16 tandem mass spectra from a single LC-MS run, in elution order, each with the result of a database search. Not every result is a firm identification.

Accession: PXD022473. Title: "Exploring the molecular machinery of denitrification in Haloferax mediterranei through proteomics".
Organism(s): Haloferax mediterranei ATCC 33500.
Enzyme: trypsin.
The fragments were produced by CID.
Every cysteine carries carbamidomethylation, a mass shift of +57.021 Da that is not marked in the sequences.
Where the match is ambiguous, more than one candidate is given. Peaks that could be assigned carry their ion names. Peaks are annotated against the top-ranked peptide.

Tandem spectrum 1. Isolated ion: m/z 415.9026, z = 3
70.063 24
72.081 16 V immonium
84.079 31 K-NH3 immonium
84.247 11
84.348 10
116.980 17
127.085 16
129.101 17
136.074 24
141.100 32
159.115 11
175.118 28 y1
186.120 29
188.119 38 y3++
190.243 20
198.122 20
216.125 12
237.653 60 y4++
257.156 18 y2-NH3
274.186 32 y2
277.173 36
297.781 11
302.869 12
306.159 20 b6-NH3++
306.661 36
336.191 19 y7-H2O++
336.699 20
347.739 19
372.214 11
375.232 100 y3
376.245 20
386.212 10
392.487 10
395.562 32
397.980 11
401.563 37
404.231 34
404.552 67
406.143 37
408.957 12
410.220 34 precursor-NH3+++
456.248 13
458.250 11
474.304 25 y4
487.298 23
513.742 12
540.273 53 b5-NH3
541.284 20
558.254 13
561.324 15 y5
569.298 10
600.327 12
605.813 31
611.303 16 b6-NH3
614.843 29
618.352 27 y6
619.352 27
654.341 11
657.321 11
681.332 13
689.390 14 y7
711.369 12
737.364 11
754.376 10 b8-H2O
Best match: KAEGK[Carbamyl]AGSVTVR, probability 0.80; alternatively K[Carbamyl]AEGKAGSVTVR, probability 0.05
Neutral mass: 1244.686 Da

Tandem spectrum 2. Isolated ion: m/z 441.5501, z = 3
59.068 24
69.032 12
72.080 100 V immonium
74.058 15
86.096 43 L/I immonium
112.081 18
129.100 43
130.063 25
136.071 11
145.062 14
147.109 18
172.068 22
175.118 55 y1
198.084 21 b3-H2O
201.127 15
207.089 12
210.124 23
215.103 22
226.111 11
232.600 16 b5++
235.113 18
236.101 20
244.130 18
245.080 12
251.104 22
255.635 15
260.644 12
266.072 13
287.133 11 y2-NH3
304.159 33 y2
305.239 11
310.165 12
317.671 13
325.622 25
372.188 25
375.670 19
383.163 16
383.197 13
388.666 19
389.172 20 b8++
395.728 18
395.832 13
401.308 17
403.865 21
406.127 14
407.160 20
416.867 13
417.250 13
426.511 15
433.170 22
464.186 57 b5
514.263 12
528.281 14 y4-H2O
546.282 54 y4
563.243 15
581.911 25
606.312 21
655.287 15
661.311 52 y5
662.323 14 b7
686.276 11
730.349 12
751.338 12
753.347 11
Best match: GGTE[Dehydrated]HVVDELER, probability 0.45; alternatively GGT[Dehydrated]EHVVDELER, probability 0.40
Neutral mass: 1321.628 Da

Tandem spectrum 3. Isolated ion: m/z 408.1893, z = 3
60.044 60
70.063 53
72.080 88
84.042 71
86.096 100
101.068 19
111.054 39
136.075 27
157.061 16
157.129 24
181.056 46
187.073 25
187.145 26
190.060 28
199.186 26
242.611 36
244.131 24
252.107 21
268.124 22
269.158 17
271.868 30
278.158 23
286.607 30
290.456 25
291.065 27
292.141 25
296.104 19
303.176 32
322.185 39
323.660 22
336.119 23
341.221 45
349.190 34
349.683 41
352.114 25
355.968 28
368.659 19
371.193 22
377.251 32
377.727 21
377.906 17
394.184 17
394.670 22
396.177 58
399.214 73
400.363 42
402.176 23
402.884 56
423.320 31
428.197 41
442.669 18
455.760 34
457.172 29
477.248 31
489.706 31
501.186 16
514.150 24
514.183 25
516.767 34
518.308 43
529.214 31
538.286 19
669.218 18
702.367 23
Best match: not identified
Neutral mass: 1221.546 Da

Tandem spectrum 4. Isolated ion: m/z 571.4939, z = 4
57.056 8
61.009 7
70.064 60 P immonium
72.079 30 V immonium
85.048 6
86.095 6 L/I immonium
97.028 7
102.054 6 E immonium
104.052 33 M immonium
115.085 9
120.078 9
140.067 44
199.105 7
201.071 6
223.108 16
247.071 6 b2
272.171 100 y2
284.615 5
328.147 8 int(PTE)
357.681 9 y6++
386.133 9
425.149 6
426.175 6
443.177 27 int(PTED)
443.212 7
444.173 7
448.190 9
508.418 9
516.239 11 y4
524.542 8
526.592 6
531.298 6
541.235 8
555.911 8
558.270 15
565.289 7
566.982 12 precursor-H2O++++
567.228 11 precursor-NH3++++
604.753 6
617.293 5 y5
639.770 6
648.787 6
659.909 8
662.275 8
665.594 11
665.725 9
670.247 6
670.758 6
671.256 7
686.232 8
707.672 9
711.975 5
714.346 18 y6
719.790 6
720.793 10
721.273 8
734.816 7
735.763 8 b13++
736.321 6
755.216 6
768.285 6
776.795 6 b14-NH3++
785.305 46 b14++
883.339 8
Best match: MDDDGEQDDKVIAVPTEDPR with a potassium ion in place of a proton (+37.956 Da) (unlocalised), probability 0.40
Neutral mass: 2281.946 Da

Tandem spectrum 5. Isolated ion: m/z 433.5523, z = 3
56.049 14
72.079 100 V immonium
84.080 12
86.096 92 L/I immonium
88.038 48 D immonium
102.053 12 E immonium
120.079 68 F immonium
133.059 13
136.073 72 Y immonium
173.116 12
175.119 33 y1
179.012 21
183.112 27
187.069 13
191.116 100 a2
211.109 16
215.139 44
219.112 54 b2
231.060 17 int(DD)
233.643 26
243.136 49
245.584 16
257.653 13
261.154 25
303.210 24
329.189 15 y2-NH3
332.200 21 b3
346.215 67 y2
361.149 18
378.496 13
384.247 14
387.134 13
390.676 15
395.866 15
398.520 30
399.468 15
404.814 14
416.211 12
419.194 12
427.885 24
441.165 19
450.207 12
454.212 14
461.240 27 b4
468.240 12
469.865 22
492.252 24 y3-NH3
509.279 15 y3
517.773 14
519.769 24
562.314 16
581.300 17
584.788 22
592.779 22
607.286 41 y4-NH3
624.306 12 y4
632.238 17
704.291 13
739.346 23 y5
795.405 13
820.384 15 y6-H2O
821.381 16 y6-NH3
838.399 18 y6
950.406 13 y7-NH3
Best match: AFLEVDDYK[Carbamyl]R, probability 0.90
Error: +3.7 ppm
Share of listed intensity explained: 54%
Bonds covered: 8 of 9
Organism: Haloferax mediterranei
Neutral mass: 1297.635 Da
Order taken from the database: A1-F2

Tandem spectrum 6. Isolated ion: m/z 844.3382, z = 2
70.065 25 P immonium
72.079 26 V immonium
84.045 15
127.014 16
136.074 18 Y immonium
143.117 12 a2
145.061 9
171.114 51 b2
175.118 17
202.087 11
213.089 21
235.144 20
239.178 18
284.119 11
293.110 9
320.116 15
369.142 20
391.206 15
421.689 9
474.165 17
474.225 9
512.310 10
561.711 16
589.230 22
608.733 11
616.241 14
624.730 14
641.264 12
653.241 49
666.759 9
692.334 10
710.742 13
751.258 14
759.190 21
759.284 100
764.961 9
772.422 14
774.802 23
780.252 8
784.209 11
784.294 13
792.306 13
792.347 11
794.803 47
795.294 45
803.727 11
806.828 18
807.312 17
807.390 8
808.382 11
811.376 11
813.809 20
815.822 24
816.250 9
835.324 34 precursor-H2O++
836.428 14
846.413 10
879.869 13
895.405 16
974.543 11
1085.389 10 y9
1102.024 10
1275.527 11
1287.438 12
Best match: VAPDGYCVSYVAYEG + a calcium ion in place of two protons (+37.947 Da) (site open), probability 0.40
Neutral mass: 1686.662 Da

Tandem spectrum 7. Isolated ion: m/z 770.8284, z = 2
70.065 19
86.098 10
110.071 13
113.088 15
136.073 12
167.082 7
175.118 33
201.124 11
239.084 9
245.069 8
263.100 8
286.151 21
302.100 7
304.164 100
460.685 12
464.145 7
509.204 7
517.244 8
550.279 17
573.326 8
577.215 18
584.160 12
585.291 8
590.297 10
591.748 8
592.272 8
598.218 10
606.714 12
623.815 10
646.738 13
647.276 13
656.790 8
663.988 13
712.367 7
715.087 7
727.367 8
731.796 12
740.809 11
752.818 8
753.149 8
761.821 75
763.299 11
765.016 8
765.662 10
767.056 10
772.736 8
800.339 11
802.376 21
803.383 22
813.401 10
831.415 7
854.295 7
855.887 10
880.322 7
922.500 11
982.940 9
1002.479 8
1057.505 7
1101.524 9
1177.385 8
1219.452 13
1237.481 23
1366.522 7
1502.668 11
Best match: unidentified
Neutral mass: 1539.642 Da

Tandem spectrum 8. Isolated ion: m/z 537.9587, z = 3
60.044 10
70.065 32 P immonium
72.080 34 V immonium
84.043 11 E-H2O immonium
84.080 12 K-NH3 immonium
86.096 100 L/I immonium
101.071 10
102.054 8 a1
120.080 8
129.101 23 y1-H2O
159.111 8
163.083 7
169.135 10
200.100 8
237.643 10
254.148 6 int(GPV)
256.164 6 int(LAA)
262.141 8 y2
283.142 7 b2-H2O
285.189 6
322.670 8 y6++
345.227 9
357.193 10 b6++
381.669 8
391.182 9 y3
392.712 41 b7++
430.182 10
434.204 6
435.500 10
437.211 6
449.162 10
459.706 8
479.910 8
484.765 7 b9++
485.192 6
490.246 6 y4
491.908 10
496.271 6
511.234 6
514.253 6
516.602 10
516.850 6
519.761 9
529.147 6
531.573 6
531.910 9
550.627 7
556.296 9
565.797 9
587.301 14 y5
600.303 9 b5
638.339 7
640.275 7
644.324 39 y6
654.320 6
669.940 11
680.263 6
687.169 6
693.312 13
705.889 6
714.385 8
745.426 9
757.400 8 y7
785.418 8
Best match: EK[Carbamyl]EAVLAALGPVEDK, probability 0.75; alternatively [Carbamyl]-EKEAVLAALGPVEDK, probability 0.15
Organism: Haloferax mediterranei
Neutral mass: 1610.854 Da

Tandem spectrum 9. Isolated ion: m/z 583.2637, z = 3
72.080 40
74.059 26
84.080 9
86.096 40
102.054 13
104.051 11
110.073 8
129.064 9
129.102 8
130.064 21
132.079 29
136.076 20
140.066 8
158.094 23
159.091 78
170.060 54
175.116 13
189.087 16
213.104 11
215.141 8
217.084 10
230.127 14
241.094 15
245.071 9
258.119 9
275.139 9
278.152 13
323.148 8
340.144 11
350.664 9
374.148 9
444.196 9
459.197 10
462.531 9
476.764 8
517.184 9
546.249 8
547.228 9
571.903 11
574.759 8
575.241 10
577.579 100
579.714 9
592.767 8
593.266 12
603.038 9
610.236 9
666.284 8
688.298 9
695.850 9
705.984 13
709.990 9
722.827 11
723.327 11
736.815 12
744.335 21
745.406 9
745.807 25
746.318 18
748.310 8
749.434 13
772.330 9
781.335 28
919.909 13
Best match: unidentified
Neutral mass: 1746.769 Da

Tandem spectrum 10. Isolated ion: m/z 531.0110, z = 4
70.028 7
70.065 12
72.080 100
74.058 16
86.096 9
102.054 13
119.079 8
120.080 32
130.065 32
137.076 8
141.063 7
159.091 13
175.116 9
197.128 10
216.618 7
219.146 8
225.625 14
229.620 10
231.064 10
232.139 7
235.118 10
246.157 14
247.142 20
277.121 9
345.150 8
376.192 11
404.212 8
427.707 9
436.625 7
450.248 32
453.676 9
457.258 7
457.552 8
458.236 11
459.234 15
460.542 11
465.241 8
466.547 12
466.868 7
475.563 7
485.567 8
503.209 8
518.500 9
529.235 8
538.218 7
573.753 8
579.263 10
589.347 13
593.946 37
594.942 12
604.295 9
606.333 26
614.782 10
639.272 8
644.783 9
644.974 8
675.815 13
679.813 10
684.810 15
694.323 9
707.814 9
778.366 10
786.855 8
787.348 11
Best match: no confident match
Neutral mass: 2120.015 Da

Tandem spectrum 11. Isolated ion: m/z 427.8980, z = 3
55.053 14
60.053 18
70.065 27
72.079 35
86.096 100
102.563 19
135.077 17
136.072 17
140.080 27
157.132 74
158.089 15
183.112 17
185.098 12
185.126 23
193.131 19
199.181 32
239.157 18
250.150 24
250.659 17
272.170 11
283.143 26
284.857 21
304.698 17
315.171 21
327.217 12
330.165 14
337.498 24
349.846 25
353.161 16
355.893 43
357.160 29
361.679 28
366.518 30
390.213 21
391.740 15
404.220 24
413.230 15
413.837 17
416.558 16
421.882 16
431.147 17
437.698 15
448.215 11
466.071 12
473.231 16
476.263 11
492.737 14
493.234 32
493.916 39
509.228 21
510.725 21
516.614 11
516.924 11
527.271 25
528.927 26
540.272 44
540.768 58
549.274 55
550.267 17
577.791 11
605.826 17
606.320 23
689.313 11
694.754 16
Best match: not identified
Neutral mass: 1280.672 Da

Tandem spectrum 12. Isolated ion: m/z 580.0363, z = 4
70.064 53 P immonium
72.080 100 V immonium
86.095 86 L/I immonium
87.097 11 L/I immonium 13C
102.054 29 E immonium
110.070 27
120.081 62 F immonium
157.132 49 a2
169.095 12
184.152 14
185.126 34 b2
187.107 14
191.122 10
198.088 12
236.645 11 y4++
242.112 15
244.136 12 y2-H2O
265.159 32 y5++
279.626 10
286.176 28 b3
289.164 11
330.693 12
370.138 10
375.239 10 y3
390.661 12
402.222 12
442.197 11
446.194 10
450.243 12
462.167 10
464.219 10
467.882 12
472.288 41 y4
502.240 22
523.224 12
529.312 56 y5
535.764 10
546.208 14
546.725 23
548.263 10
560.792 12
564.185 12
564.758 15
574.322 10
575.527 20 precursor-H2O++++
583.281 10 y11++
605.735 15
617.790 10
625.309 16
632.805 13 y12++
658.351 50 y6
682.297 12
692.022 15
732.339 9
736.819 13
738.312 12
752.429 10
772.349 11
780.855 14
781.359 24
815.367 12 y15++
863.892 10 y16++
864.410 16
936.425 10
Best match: LATSAFPSYDVAEVAVEGPISR + a calcium ion in place of two protons (+37.947 Da) (site open), probability 0.40
Neutral mass: 2316.116 Da

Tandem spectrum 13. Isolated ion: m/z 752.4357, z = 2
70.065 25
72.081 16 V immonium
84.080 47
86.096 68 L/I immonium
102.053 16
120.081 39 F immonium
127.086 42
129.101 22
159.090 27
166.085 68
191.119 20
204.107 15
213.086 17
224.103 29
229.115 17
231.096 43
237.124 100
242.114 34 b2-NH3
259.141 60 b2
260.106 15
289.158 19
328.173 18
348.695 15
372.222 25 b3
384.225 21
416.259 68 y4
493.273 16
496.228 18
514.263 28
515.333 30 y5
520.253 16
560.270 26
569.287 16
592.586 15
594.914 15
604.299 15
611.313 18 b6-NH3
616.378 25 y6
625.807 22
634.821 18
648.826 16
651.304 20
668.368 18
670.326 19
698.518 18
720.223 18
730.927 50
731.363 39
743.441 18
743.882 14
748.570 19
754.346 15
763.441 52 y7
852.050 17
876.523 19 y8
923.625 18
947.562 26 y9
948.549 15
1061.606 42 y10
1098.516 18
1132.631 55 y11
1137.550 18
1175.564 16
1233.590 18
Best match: SK[Carbamyl]LANALFTVGLAR, probability 0.90
Error: -0.0 ppm
Share of listed intensity explained: 33%
Bonds covered: 9 of 13
Neutral mass: 1502.857 Da
Order taken from the database: S1-K2, G11-R14

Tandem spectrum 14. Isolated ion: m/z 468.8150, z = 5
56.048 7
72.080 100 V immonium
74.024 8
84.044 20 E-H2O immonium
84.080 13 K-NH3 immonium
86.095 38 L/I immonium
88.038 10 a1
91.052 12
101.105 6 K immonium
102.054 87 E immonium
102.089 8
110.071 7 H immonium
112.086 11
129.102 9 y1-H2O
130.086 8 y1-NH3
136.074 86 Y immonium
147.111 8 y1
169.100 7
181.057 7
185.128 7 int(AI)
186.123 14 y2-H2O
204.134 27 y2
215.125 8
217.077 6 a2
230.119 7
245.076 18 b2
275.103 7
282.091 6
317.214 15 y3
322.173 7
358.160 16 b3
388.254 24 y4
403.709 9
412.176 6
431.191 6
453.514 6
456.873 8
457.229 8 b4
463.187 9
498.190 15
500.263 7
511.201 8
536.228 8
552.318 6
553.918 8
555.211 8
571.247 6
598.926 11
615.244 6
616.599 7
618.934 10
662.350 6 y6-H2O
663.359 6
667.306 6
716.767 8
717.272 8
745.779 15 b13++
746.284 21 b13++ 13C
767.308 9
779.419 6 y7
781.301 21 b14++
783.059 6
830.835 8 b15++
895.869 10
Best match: DELVAEAEDHIDDAVEYAIGK + a potassium ion in place of a proton (+37.956 Da) (site open), probability 0.90
Organism: Haloferax mediterranei
Neutral mass: 2339.039 Da

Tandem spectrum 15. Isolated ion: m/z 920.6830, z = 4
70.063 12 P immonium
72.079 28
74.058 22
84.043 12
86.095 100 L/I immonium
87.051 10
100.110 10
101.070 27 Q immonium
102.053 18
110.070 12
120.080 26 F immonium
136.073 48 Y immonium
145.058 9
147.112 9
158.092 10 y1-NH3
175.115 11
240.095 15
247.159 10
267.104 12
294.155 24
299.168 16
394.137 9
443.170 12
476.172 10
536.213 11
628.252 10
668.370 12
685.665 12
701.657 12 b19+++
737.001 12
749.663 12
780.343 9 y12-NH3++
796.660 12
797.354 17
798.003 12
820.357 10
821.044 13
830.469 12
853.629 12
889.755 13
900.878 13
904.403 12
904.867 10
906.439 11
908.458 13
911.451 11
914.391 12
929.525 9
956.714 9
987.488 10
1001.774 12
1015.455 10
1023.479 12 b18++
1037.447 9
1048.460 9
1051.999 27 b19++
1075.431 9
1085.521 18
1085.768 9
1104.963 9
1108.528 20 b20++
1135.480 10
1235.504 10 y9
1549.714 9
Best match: DAGNALKEPTDDEREYLQGLIDDYYDDFIER picked at isotope +1, probability 0.45
Neutral mass: 3678.703 Da (M+1 peak)

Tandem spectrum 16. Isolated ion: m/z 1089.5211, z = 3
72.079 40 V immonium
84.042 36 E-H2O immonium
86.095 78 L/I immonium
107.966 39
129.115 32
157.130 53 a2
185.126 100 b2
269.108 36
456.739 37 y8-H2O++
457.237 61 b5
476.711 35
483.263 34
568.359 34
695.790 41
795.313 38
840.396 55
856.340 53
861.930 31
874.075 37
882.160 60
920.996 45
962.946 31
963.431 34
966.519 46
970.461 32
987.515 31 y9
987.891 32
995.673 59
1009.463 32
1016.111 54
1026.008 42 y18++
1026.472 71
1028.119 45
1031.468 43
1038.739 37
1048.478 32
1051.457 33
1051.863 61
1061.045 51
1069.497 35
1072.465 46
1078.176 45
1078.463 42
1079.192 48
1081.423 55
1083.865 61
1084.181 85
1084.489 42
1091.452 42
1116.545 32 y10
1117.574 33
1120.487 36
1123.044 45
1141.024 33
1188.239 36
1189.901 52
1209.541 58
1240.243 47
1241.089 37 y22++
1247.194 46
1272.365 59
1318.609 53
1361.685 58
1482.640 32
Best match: LAGTNAEEGMEILNTELVQVEGTLENAVQR + a calcium ion in place of two protons (+37.947 Da) (site open), probability 0.40
Neutral mass: 3265.541 Da